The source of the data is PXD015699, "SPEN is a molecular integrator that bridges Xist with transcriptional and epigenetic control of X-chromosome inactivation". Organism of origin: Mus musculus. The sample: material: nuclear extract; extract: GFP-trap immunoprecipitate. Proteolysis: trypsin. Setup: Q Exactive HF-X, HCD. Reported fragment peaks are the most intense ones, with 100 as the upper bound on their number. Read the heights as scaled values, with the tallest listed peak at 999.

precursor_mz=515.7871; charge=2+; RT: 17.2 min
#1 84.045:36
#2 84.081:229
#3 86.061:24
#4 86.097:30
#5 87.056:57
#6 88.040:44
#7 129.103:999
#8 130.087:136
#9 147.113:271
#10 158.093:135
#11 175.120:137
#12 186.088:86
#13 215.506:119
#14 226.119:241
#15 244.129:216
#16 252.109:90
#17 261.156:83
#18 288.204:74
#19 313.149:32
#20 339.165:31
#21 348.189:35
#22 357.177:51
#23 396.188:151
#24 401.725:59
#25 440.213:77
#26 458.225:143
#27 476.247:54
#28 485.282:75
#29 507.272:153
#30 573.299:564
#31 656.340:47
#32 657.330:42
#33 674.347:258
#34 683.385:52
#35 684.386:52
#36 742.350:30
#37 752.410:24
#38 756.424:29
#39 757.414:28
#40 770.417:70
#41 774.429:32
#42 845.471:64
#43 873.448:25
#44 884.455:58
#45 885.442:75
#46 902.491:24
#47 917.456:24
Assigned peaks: 147.113 [y1] | 261.156 [y2] | 348.189 [y3] | 485.282 [b4] | 683.385 [b6] | 770.417 [b7] | 884.455 [b8] | 129.103 [y1-H2O] | 130.087 [y1-NH3] | 244.129 [y2-NH3] | 752.410 [b7-H2O] | 507.272 [p-NH3^2+] | 84.045 [imm(Q-NH3)] | 84.081 [imm(K-NH3)] | 86.097 [imm(L/I)] | 87.056 [imm(N)]
First choice: QRLSPTSNK
Estimated confidence: 0.99
Close rivals: none in contention
Molecular formula: C42H75N15O15
Error: +2.9 ppm
Protein match: Tight junction protein 2 (Tjp2, Q9Z0U1)
Taxon: Mus musculus
Observed mass: 1029.560 Da
Residues the ladder does not order: Q1-S4, P5-T6